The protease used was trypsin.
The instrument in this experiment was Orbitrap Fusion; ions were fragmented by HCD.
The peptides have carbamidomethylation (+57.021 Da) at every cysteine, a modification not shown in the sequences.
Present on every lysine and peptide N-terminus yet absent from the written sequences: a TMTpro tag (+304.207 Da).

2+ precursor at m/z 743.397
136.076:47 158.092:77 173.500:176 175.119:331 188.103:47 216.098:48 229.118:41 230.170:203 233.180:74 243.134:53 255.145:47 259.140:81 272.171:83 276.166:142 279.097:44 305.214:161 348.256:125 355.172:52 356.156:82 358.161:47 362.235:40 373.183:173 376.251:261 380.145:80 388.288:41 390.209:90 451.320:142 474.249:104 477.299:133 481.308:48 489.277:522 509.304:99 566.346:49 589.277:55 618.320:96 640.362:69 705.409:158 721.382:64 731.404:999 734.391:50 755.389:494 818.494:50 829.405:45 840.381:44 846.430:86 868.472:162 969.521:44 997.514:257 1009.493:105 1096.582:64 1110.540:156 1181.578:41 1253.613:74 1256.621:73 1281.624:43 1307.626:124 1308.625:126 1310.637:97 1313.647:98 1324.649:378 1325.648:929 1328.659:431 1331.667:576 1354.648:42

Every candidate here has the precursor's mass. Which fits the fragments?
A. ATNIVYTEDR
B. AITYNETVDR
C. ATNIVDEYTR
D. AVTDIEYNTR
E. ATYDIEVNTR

Pick E, ATYDIEVNTR.

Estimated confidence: high, 99%
Explained peaks:
731.404,y6
489.277,y4
755.389,b4
175.119,y1
376.251,b1
997.514,b6
373.183,y3-NH3
868.472,b5
305.214,cleaved tag
1110.540,y9
276.166,y2
477.299,b2
348.256,a1
1009.493,y8
618.320,y5
390.209,y3
846.430,y7
259.140,y2-NH3
380.145,int TYD
158.092,y1-NH3
640.362,b3
1096.582,b7
243.134,int IE
734.391,prec-H2O++
216.098,int NT
136.076,immonium Y
358.161,int DIE
188.103,int NT-CO
829.405,y7-NH3
969.521,a6
279.097,int YD
229.118,int DI